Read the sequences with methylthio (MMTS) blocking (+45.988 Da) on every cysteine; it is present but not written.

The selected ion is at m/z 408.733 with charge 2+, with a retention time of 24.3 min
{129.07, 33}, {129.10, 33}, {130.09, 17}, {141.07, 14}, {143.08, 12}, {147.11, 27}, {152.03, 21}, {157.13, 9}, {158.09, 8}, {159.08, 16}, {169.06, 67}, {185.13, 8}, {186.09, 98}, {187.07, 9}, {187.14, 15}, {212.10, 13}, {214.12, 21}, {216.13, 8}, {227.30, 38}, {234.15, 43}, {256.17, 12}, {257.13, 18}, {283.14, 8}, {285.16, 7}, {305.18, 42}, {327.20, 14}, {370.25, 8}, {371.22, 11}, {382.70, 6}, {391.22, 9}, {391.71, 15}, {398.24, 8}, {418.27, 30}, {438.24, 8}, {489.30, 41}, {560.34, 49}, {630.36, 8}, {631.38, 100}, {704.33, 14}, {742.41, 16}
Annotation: {"147.11": "y1", "234.15": "y2", "305.18": "y3", "418.27": "y4", "489.30": "y5", "560.34": "y6", "631.38": "y7", "186.09": "b2", "257.13": "b3", "129.10": "y1-H2O", "130.09": "y1-NH3", "216.13": "y2-H2O", "742.41": "y8-NH3", "371.22": "y8-H2O++", "169.06": "b2-NH3", "158.09": "a2", "141.07": "AS-H2O internal", "143.08": "AA internal", "157.13": "AL-CO internal", "159.08": "AS internal", "185.13": "AL internal", "214.12": "AAA internal", "256.17": "AAL internal", "327.20": "AAAL internal"}
Call: GQAAALASK
Confidence in the match: very strong
Not ruled out: none in contention
Calculated monoisotopic mass: 815.4501 Da
Bonds covered: 7 of 8
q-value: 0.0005
Protein match: Large ribosomal subunit protein uL2x (RPL8C, Q42064)
Position in protein: 248-256
Stretches of unproven order: G1-Q2

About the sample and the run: Source organism: Arabidopsis thaliana. The study tests whether the nine ATG8 isoforms of Arabidopsis thaliana have specialised functions, using a nonuple atg8 mutant complemented with single isoforms. Proximity labelling proteomics (TurboID fused to ATG8A or ATG8H, with TurboID alone as control) in seedlings under nitrogen starvation or control medium identifies isoform-specific interactors. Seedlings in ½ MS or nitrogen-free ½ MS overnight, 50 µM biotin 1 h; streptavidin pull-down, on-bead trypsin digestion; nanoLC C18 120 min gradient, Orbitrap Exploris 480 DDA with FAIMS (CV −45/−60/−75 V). Enzyme used for proteolysis: trypsin. Recorded with HCD fragmentation (instrument: Orbitrap Exploris 480).